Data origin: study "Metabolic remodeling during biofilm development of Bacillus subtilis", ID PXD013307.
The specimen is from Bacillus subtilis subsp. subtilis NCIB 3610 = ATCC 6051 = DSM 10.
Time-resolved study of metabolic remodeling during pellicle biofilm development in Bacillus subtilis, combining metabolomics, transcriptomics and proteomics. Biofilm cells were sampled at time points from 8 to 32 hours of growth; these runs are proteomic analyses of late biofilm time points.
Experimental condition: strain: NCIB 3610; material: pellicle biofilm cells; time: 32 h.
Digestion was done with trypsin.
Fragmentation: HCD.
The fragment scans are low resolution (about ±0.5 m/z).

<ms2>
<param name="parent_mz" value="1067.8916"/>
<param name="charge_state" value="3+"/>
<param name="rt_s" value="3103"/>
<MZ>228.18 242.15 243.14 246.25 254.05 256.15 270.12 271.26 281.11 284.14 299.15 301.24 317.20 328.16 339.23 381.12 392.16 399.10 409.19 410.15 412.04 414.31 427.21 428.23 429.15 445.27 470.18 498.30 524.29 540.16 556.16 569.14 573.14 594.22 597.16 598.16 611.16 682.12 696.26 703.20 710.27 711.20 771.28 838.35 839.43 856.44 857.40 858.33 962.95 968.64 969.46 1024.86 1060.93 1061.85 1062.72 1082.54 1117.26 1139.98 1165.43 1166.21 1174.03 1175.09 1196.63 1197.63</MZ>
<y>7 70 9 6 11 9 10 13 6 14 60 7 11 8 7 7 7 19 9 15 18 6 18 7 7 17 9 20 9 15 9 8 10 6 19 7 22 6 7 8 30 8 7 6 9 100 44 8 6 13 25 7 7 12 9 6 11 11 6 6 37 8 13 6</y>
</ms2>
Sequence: ANLKPGDEVVITYMEHHANIIPWQQAVK
Estimated probability: 0.99
Also possible: none close
Mods: none
Calculated mass: 3200.6441 Da
Backbone bonds with an ion: 13 of 27
Source protein: Cysteine desulfurase SufS (sufS, O32164)
Position in protein: 106-133
Measured neutral mass: 3200.653 Da
Residues whose order the peaks leave open: A1-L3, G6-D7, E8-V9, V10-I11, T12-A18, P22-Q24, V27-K28
Interpreted peaks: 246.25 (y2 +VK), 317.20 (y3 +A), 445.27 (y4 +Q), 856.44 (y7 +PWQ), 969.46 (y8 +I), 1082.54 (y9 +I), 1196.63 (y10 +N), 1139.98 (y19++), 299.15 (b3 +ANL), 427.21 (b4 +K), 524.29 (b5 +P), 696.26 (b7 +GD), 569.14 (b11++), 1117.26 (b20++), 1174.03 (b21++ +I), 228.18 (y2-H2O), 838.35 (y7-H2O), 839.43 (y7-NH3), 281.11 (b3-H2O), 409.19 (b4-H2O), 410.15 (b4-NH3), 1061.85 (prec-H2O+++), 857.40 (y7 M+1), 1197.63 (y10 M+1)